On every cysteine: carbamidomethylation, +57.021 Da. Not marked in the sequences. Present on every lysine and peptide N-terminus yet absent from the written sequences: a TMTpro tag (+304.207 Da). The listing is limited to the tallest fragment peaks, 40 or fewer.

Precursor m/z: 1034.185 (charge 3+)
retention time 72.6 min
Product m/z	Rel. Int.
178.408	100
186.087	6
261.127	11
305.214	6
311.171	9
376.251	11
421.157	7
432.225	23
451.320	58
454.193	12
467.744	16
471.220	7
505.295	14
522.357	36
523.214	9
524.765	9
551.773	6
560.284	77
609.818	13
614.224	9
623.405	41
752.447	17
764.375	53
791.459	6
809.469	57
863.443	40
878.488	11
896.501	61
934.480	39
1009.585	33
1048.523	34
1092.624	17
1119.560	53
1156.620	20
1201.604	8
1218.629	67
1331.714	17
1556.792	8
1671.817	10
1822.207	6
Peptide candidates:
  AEGSDVANAVLD(-18.01)GADCIM(+15.99)LSGETAK (confidence 60%)
  AEGSDVANAVLDGAD(-18.01)CIM(+15.99)LSGETAK (confidence 30%)
These differ only in where the modification sits.
Organism: Homo sapiens
Observed mass: 3099.533 Da
Identified fragments for the first candidate: [(1218.629, "b10"), (896.501, "y6"), (451.320, "y1"), (809.469, "y5"), (1119.560, "b9"), (764.375, "b5"), (623.405, "y3"), (863.443, "b6"), (934.480, "b7"), (522.357, "y2"), (1048.523, "b8"), (1009.585, "y7"), (1156.620, "y8"), (752.447, "y4"), (1092.624, "y8-64"), (1331.714, "b11"), (505.295, "b2"), (376.251, "b1"), (261.127, "IM(+15.99) internal"), (878.488, "y6-18"), (1671.817, "b15"), (1201.604, "b10-17"), (1556.792, "b14"), (421.157, "CIM(+15.99) internal"), (791.459, "y5-18"), (186.087, "AN internal"), (305.214, "intact tag")]

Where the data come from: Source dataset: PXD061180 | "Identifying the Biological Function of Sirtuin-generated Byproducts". The sample analysed here came from Homo sapiens. Sample conditions: strain: HCT116; material: cell lysate; extract: soluble fraction after 48-58 °C heat gradient; multiplexed treatments: water control, O-acetyl-ADP-ribose, ADP-ribose, nicotinamide, NAD, AMP (1 mM each). The protease here was trypsin. For these measurements the instrument was Orbitrap Fusion Lumos and fragmentation was done by HCD.